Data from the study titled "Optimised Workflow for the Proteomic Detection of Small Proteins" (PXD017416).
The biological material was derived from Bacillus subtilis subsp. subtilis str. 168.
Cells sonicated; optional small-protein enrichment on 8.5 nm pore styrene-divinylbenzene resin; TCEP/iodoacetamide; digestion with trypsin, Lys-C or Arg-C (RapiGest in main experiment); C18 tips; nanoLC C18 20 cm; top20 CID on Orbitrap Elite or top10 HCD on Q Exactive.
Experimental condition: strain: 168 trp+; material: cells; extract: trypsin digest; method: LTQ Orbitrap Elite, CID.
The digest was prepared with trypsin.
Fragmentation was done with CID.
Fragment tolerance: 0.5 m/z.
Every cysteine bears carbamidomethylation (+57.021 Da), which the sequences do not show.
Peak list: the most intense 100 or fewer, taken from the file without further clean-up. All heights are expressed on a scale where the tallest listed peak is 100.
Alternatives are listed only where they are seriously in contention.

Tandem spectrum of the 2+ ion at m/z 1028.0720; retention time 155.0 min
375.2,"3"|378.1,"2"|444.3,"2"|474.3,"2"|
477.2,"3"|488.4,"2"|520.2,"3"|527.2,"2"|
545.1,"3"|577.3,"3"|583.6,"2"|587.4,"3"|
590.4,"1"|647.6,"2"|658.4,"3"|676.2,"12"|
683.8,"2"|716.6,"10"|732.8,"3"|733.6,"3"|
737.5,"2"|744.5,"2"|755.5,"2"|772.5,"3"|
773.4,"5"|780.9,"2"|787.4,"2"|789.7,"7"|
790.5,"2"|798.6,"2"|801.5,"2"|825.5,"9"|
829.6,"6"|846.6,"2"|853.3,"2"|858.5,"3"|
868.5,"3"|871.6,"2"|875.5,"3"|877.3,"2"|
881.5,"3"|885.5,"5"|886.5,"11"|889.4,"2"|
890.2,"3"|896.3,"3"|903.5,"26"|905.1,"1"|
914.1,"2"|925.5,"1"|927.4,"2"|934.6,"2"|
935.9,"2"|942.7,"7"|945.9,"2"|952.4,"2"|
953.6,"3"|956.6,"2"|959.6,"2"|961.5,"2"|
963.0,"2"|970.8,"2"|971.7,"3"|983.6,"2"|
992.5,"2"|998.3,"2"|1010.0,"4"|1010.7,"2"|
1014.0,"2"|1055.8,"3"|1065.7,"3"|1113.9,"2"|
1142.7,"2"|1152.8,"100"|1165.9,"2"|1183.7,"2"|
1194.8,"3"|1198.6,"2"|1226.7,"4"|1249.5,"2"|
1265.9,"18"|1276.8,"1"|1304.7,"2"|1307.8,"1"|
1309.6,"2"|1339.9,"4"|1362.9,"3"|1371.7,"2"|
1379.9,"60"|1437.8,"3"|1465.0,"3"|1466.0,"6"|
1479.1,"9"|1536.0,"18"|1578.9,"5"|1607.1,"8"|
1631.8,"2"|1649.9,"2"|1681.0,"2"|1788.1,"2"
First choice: MDMAAGVNLPILLEVLSLR, 0.99
Formula: C91H159N23O26S2 | Precursor mass error: +1.3 ppm | Bonds covered: 13 of 18 | Observed mass: 2054.129 Da
Identified fragments:
375.2	y3
488.4	y4
520.2	b5
577.3	b6
587.4	y5
658.4	b7-H2O
676.2	b7
716.6	y6
772.5	b8-H2O
773.4	b8-NH3
829.6	y7
875.5	a9
885.5	b9-H2O
886.5	b9-NH3
903.5	b9
942.7	y8
1055.8	y9
1152.8	y10
1226.7	b12
1265.9	y11
1339.9	b13
1362.9	y12-NH3
1379.9	y12
1479.1	y13
1536.0	y14
1607.1	y15
1681.0	b16